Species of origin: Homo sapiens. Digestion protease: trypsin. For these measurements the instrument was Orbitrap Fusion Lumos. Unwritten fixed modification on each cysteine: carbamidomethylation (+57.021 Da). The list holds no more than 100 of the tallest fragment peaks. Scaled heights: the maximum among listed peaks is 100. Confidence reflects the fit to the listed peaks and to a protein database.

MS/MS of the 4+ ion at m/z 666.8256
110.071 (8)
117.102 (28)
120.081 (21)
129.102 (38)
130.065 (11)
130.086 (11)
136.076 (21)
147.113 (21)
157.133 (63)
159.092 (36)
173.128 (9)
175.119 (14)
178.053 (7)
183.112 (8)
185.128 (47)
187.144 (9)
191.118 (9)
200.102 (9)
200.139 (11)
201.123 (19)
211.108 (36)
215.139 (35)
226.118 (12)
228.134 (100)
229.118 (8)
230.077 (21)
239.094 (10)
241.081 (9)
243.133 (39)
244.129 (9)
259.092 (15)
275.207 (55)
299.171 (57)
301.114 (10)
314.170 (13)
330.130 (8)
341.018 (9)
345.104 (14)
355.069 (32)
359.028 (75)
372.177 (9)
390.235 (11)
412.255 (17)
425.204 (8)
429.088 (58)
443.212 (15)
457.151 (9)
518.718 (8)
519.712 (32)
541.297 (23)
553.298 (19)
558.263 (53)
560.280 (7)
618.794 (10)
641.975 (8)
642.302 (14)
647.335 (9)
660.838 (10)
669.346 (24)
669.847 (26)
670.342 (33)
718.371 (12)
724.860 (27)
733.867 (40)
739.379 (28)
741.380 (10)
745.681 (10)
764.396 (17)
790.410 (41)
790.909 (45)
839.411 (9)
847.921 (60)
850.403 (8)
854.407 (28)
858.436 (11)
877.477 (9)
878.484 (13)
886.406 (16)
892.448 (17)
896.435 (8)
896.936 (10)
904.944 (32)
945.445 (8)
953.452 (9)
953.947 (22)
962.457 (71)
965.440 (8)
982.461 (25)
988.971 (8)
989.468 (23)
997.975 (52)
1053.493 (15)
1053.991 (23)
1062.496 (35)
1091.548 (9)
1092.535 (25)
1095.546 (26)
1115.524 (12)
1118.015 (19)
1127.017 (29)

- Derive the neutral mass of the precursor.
  M = (m/z − 1.00728) × 4 = 2663.273 Da.

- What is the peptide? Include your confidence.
  VQALEEAN(deam)NDLENKIQDWYDKK (confidence 90%) / VQALEEANN(deam)DLENKIQDWYDKK (confidence 10%)
The fragments leave the site open.

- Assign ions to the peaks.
  129.10 [y1-H2O] | 130.09 [y1-NH3] | 136.08 [Y immonium] | 147.11 [y1] | 157.13 [int(AL-CO)] | 159.09 [W immonium] | 185.13 [int(AL)] | 200.10 [int(QA)] | 200.14 [a2] | 201.12 [int(DL-CO)] | 211.11 [b2-NH3] | 215.14 [int(LE-CO)] | 228.13 [b2] | 229.12 [int(DL)] | 230.08 [int(N(deam)N)] | 241.08 [int(EE-H2O)] | 243.13 [int(LE)] | 244.13 [int(DK)] | 259.09 [int(EE)] | 275.21 [y2] | 299.17 [b3] | 301.11 [int(AN(deam)N)] | 314.17 [int(ALE)] | 330.13 [int(EEA)] | 345.10 [int(N(deam)ND)] | 372.18 [int(LEE)] | 390.24 [y3] | 412.26 [b4] | 443.21 [int(ALEE)] | 541.30 [b5] | 553.30 [y4] | 641.98 [y15^3] | 660.84 [y10-NH3^2] | 669.35 [y10^2] | 669.85 [y10^2 isotope] | 670.34 [b6] | 724.86 [y11-H2O^2] | 733.87 [y11^2] | 739.38 [y5] | 741.38 [b7] | 790.41 [y12^2] | 790.91 [y12^2 isotope] | 839.41 [y13-NH3^2] | 847.92 [y13^2] | 854.41 [y6] | 896.44 [y14-NH3^2] | 896.94 [b16-H2O^2] | 904.94 [y14^2] | 953.45 [y15-H2O^2] | 953.95 [y15-NH3^2] | 962.46 [y15^2] | 965.44 [y7-NH3] | 982.46 [y7] | 988.97 [y16-H2O^2] | 989.47 [y16-NH3^2] | 997.98 [y16^2] | 1053.49 [y17-H2O^2] | 1053.99 [y17-NH3^2] | 1062.50 [y17^2] | 1095.55 [y8] | 1118.02 [y18-H2O^2] | 1127.02 [y18^2]

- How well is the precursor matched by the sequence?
  m/z (calc) = 666.8251; error = +0.7 ppm.

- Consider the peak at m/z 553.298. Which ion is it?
  The identity of the m/z 553.298 peak is y4: the last 4 residues (YDKK), charge 1+.

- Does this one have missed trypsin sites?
  Missed cleavage count: 2; located after K14 and K21.

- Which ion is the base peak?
  The annotation at m/z 228.134 is b2, which stands for the first 2 residues (VQ), charge 1+.